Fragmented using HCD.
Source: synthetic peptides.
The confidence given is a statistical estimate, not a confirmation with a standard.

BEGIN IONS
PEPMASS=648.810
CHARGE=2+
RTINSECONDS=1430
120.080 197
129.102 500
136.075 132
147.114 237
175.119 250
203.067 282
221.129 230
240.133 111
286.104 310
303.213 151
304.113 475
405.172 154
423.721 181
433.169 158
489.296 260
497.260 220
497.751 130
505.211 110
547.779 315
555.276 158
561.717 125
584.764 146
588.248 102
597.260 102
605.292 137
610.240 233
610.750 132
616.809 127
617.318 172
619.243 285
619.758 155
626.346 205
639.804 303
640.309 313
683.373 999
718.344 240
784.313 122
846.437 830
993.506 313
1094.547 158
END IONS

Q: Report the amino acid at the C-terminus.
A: Lysine [K].

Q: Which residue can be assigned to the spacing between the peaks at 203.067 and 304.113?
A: The spacing of 101.046 matches threonine (T), whose residue mass is 101.048.

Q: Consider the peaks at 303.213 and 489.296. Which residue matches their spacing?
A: A residue mass of 186.079, that of tryptophan (W), matches the observed gap of 186.083.

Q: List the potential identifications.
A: SDTFYGHWRK - 99%

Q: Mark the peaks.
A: y1 147.114, y2 303.213, y3 489.296, y4 626.346, y5 683.373, y6 846.437, y6^2+ 423.721, y7 993.506, y7^2+ 497.260, y8 1094.547, y8^2+ 547.779, y9^2+ 605.292, b2 203.067, b3 304.113, y1-18 129.102, b3-18 286.104, b4-18 433.169, precursor-18^2+ 639.804, imm(F) 120.080, imm(Y) 136.075, precursor-18^2+ 13C 640.309

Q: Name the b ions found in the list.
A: b2 and b3.